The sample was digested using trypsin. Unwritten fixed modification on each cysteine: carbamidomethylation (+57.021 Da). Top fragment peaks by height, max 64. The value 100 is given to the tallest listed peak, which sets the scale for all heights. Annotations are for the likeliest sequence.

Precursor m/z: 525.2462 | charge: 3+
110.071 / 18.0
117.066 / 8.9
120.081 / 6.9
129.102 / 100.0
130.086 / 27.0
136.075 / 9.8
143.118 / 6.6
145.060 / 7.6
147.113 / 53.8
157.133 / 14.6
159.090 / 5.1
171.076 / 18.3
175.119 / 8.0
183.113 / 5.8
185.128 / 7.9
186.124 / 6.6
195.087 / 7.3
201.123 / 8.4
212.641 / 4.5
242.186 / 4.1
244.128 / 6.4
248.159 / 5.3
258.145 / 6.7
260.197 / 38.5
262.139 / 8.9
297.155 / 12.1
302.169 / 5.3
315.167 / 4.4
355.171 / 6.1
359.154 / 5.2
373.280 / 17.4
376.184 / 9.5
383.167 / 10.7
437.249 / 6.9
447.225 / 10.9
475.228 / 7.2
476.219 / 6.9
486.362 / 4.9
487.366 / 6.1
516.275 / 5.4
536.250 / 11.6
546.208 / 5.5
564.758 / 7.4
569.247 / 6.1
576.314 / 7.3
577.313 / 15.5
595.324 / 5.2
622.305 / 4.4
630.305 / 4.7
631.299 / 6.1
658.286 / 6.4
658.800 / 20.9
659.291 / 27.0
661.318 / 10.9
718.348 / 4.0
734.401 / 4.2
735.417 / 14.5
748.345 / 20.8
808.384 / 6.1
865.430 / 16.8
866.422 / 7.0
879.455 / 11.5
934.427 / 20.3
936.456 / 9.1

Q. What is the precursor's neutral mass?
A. By the relation M = (m/z − 1.00728) × 3, M is 1572.717 Da.

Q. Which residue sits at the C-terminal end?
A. Lysine, K.

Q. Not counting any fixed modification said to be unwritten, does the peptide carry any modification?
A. No, none to report.

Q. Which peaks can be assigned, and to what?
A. 147.11 [y1] | 262.14 [y2] | 376.18 [y3] | 661.32 [y6] | 748.35 [y7] | 934.43 [y8] | 536.25 [y9^2] | 564.76 [y10^2] | 658.80 [y12^2] | 145.06 [b2] | 258.15 [b3] | 129.10 [y1-H2O] | 130.09 [y1-NH3] | 244.13 [y2-H2O] | 359.15 [y3-NH3] | 622.31 [b7-H2O] | 808.38 [b8-H2O] | 117.07 [a2] | 302.17 [int LST] | 383.17 [int STGH] | 110.07 [Imm-H] | 159.09 [Imm-W]

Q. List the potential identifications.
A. SGLSTGHWSGEVNDK
Probability: 0.99

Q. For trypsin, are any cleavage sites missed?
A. No.

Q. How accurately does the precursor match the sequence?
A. The mass error is 0.0 ppm, as the calculated m/z is 525.2462.